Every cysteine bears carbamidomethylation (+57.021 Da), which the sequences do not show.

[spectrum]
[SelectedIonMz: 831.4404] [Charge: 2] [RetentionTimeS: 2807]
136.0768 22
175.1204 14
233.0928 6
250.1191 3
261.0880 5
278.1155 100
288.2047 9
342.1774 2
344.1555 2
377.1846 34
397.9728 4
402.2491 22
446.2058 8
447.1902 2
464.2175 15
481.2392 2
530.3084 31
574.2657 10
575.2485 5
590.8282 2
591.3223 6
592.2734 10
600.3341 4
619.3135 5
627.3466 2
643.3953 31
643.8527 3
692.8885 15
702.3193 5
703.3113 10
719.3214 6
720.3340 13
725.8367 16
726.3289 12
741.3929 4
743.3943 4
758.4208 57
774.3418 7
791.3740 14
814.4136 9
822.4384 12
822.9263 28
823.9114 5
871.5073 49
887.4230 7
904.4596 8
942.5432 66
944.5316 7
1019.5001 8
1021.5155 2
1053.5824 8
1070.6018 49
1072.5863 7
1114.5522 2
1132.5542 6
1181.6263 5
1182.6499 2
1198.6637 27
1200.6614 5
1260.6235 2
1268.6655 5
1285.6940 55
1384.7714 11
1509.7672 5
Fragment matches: 175.1204 y1 +R; 288.2047 y2 +L; 402.2491 y3 +N; 530.3084 y4 +Q; 643.3953 y5 +L; 758.4208 y6 +D; 871.5073 y7 +L; 942.5432 y8 +A; 1070.6018 y9 +Q; 1198.6637 y10 +Q; 1285.6940 y11 +S; 1384.7714 y12 +V; 692.8885 y12++; 278.1155 b2 +YN; 377.1846 b3 +V; 464.2175 b4 +S; 592.2734 b5 +Q; 720.3340 b6 +Q; 791.3740 b7 +A; 904.4596 b8 +L; 1260.6235 b11 +DLQ; 741.3929 y6-NH3; 1053.5824 y9-NH3; 1181.6263 y10-NH3; 590.8282 y10-H2O++; 591.3223 y10-NH3++; 1268.6655 y11-NH3; 261.0880 b2-NH3; 446.2058 b4-H2O; 447.1902 b4-NH3; 574.2657 b5-H2O; 575.2485 b5-NH3; 702.3193 b6-H2O; 703.3113 b6-NH3; 774.3418 b7-NH3; 1114.5522 b10-H2O; 250.1191 a2; 822.4384 p-H2O++; 822.9263 p-NH3++; 136.0768 imm(Y)
Peptide call: YNVSQQALDLQNLR
Estimated probability: 99%
Theoretical neutral mass: 1660.8533 Da
Mass error: +7.8 ppm
Backbone bonds with an ion: 12 of 13
Residues whose order the peaks leave open: Y1-N2

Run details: The sample material stems from Homo sapiens. The peptides come from proteins digested with trypsin. Ion dissociation was performed by HCD.